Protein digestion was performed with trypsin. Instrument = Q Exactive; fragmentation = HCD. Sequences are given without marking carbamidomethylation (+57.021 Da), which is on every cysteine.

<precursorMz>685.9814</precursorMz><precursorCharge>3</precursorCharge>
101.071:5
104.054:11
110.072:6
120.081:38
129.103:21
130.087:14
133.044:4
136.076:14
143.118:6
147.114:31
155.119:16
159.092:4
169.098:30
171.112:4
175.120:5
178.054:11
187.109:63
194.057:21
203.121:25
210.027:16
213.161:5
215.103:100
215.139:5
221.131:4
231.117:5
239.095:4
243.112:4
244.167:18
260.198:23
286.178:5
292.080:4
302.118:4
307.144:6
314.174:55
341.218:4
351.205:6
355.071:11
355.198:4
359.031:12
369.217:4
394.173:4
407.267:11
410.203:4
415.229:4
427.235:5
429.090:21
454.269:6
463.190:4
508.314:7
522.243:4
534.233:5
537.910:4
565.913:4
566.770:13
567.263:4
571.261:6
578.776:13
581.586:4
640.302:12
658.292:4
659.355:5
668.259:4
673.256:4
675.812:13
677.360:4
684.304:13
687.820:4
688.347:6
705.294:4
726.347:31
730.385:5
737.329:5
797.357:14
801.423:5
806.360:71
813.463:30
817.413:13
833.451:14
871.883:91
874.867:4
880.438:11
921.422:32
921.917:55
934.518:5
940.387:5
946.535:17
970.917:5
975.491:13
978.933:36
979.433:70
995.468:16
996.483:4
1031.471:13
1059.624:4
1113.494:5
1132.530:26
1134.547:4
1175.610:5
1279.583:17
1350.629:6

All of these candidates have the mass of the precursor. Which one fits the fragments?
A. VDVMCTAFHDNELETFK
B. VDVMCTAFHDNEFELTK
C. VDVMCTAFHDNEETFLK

C: VDVMCTAFHDNEETFLK. Matches (b and y ions) = 16 for A, 16 for B and 19 for C.

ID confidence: 99%
Annotation: {"immonium M": 104.054, "immonium H": 110.072, "immonium F": 120.081, "y(1)-18": 129.103, "y(1)-17": 130.087, "immonium C(cam)": 133.044, "y(1)": 147.114, "a(2)": 187.109, "internal VM-28": 203.121, "b(2)": 215.103, "internal VM": 231.117, "y(2)": 260.198, "a(3)": 286.178, "internal MC": 292.080, "b(3)": 314.174, "y(3)": 407.267, "y(4)": 508.314, "y(9)(2+)": 566.770, "y(10)(2+)": 640.302, "y(11)(2+)": 675.812, "y(12)(2+)": 726.347, "y(13)-18(2+)": 797.357, "y(13)(2+)": 806.360, "y(14)(2+)": 871.883, "y(7)": 880.438, "y(15)(2+)": 921.422, "y(15)(2+)+i": 921.917, "y(16)(2+)": 978.933, "y(16)(2+)+i": 979.433, "y(8)": 995.468, "y(9)": 1132.530, "y(10)": 1279.583, "y(11)": 1350.629}